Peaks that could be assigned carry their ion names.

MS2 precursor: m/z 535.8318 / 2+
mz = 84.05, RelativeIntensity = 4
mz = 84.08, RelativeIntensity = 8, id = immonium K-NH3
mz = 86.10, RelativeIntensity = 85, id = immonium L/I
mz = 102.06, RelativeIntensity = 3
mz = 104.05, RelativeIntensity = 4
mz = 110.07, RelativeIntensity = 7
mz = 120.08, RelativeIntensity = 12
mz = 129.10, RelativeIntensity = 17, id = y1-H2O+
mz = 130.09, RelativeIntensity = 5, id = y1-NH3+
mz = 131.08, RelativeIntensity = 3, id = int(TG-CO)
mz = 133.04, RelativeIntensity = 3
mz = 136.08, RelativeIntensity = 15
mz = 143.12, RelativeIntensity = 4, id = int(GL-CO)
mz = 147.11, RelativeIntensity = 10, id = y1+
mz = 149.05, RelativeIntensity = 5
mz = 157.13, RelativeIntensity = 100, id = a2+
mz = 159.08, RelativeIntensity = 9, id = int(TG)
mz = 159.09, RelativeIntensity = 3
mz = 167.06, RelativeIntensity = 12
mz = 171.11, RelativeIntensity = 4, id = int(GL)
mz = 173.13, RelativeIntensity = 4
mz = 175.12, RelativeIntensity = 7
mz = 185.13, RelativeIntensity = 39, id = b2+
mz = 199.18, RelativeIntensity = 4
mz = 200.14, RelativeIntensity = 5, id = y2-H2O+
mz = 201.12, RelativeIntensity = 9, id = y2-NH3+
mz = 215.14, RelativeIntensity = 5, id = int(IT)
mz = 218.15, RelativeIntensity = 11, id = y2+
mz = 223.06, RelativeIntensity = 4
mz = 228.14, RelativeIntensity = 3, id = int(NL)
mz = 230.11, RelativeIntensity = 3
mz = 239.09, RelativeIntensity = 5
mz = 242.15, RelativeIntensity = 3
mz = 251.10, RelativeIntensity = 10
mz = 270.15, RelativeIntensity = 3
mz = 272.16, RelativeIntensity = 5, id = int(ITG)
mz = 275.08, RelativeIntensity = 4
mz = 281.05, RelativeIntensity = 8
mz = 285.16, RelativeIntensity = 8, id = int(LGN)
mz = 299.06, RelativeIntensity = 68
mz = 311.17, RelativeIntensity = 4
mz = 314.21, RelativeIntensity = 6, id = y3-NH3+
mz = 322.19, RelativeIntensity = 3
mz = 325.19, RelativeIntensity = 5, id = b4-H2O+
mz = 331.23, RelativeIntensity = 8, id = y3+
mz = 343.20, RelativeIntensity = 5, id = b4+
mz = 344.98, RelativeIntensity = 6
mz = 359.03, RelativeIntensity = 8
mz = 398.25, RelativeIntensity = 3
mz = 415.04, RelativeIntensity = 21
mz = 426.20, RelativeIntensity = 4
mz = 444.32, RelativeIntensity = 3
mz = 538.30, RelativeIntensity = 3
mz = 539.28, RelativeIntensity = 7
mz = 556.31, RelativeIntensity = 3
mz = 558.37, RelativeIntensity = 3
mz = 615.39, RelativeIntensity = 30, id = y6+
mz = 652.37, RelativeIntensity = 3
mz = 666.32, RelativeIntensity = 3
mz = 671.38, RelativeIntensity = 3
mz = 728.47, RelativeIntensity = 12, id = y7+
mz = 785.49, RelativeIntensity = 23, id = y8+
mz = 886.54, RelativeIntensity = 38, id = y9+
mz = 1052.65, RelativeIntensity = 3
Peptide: AITGLGNLLAK [0.99]
Mods: none | Molecular formula: C48H87N13O14 | Theoretical neutral mass: 1069.6495 Da | Precursor mass error: -0.5 ppm | Cleavages seen: 7 of 10 | Source protein: ATP synthase subunit 5, mitochondrial (SMACR_02347, A0A8S8ZVN6) | Protein positions: 63-73

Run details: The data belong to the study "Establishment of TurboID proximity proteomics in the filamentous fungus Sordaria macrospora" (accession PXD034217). Organism(s): Sordaria macrospora. Recorded for this sample: material: mycelium; medium: Sordaria Westergaard's medium with 50 nM biotin and 40 mg/L arginine; time: 4 days growth; treatment: biotin boost 10 µM, 30 min; extract: biotin affinity purification (Strep-Tactin). The proteins were cleaved with trypsin. Spectrometer: Q Exactive HF. Fragment m/z values are singly charged equivalents where a charge could be assigned, and as recorded otherwise.